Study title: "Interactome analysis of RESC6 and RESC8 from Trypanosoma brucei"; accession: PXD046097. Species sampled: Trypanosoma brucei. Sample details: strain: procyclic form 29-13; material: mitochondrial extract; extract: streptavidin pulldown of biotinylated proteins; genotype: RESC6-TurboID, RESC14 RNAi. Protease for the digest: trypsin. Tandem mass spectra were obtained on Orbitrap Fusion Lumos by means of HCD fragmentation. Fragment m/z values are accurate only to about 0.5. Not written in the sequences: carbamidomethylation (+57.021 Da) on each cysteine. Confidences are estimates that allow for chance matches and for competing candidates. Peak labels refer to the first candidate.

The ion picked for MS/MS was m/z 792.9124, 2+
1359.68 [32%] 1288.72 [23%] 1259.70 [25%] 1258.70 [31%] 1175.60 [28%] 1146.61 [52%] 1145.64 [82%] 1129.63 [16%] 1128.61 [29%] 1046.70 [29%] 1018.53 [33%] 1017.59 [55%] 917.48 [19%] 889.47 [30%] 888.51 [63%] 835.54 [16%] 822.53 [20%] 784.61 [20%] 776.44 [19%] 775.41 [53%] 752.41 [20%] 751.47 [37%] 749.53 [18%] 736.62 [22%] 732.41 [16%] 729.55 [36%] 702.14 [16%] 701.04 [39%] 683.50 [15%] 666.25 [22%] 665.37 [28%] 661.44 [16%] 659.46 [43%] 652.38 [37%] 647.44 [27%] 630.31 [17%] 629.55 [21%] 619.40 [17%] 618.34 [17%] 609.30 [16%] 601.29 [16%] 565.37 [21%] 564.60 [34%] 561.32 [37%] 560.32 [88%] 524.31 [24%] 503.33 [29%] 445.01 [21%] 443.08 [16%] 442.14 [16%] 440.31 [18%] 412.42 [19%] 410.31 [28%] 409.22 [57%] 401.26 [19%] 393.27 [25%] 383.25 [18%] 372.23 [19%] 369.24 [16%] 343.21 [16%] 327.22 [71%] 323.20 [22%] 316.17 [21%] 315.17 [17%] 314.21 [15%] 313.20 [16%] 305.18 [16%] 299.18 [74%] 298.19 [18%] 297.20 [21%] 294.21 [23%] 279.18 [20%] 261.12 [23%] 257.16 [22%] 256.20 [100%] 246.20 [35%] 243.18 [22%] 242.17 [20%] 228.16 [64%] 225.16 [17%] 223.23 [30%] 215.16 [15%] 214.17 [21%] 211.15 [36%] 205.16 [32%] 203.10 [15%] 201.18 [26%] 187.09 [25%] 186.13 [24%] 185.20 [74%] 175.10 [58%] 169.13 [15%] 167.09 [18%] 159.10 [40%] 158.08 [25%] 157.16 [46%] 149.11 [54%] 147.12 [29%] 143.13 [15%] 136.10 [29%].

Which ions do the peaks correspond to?
256.20 → b3
1145.64 → y9
185.20 → b2
327.22 → b4
228.16 → a3
888.51 → y7
175.10 → y1
409.22 → y3
1017.59 → y8
1146.61 → y9 isotope
157.16 → a2
701.04 → y12 2+
751.47 → y6
652.38 → y5
1018.53 → y8 isotope
1258.70 → y10
889.47 → y7 isotope
1128.61 → y9-NH3
136.10 → imm Y
665.37 → y11 2+
1259.70 → y10 isotope
524.31 → y4
736.62 → y13 2+
445.01 → y7 2+
752.41 → y6 isotope
412.42 → a5
440.31 → b5
167.09 → b2-H2O
1129.63 → y9-NH3 isotope

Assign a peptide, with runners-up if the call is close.
LAAAIQEHVQDAYR
Assignment confidence: 0.99

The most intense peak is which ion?
The peak at m/z 256.20 belongs to b3, i.e. the first 3 residues (LAA), charge 1+.

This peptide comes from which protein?
30S Ribosomal protein S17, putative (Tb09.211.2580, Q38DP8), residues 210 to 223.